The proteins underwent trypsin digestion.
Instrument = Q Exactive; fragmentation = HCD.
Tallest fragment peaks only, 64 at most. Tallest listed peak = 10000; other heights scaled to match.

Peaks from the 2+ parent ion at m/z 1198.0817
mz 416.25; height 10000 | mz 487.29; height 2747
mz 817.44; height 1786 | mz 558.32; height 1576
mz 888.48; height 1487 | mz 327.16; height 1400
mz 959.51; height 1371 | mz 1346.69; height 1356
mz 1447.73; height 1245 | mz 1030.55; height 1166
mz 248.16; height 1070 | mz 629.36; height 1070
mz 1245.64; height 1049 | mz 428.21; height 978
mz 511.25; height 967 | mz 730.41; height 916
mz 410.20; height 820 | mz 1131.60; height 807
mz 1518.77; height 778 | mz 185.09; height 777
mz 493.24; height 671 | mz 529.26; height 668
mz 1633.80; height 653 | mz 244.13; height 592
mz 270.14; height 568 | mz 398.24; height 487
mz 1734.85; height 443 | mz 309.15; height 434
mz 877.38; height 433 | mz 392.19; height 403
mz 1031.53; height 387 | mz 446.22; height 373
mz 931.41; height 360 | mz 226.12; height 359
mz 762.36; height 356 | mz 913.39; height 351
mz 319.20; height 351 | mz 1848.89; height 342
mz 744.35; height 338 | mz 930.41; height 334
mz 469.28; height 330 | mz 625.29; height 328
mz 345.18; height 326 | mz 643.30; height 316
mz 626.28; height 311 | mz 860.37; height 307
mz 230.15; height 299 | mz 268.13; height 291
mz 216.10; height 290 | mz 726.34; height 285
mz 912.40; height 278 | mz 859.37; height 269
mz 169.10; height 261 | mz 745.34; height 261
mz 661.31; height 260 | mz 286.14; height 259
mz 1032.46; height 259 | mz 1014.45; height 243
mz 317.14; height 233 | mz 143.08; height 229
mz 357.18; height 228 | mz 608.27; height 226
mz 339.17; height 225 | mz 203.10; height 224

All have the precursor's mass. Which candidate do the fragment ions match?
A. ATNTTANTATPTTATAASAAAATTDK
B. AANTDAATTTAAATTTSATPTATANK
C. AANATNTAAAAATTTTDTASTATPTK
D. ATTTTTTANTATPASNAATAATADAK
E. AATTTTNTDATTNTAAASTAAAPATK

Best fit: E
Matched b and y ion counts: 0 for A, 1 for B, 2 for C, 0 for D and 26 for E.

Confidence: firm
Fragment assignments:
m/z 248.16: y2
m/z 319.20: y3
m/z 416.25: y4
m/z 487.29: y5
m/z 558.32: y6
m/z 629.36: y7
m/z 730.41: y8
m/z 817.44: y9
m/z 888.48: y10
m/z 959.51: y11
m/z 1030.55: y12
m/z 1131.60: y13
m/z 1245.64: y14
m/z 1346.69: y15
m/z 1447.73: y16
m/z 1518.77: y17
m/z 1633.80: y18
m/z 1734.85: y19
m/z 1848.89: y20
m/z 143.08: b2
m/z 244.13: b3
m/z 345.18: b4
m/z 446.22: b5
m/z 661.31: b7
m/z 762.36: b8
m/z 877.38: b9
m/z 230.15: y2-H2O
m/z 398.24: y4-H2O
m/z 469.28: y5-H2O
m/z 226.12: b3-H2O
m/z 327.16: b4-H2O
m/z 428.21: b5-H2O
m/z 529.26: b6-H2O
m/z 643.30: b7-H2O
m/z 744.35: b8-H2O
m/z 745.34: b8-NH3
m/z 859.37: b9-H2O
m/z 930.41: b10-H2O
m/z 169.10: internal AP
m/z 185.09: internal TT-H2O
m/z 203.10: internal TT
m/z 216.10: internal TN
m/z 270.14: internal PAT
m/z 317.14: internal TTN